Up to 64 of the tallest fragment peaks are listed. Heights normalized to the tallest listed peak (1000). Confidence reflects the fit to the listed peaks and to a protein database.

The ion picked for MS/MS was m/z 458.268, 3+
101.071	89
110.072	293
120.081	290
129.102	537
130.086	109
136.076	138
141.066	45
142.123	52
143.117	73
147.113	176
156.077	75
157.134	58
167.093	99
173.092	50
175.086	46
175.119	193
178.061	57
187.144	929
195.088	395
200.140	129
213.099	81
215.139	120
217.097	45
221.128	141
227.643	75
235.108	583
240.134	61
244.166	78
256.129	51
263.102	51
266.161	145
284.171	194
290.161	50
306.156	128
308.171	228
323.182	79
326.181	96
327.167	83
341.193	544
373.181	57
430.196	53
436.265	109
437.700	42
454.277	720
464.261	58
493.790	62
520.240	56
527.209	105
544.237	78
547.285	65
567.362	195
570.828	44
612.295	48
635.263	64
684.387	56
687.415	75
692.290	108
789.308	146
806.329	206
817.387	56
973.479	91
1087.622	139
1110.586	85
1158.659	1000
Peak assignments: 175.119 is y1; 493.790 is y9²⁺; 1087.622 is y10; 1158.659 is y11; 215.139 is b2; 570.828 is y11-H2O²⁺; 187.144 is a2
Proposed sequence: TIATTAILEAGRR
Match probability: 40%
Next best: none of these (60%)
Observed mass: 1371.782 Da

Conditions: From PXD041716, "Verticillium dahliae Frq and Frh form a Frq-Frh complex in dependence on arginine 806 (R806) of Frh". This sample is of Verticillium dahliae JR2 origin. Recorded for this sample: strain: JR2; material: mycelium; medium: simulated xylem medium; time: 2 days; extract: GFP pull-down eluate. enzyme=trypsin. Spectrometer: Q Exactive HF. Peaks come from MaxQuant's processed lists, in which most multiply charged fragments are given as 1+.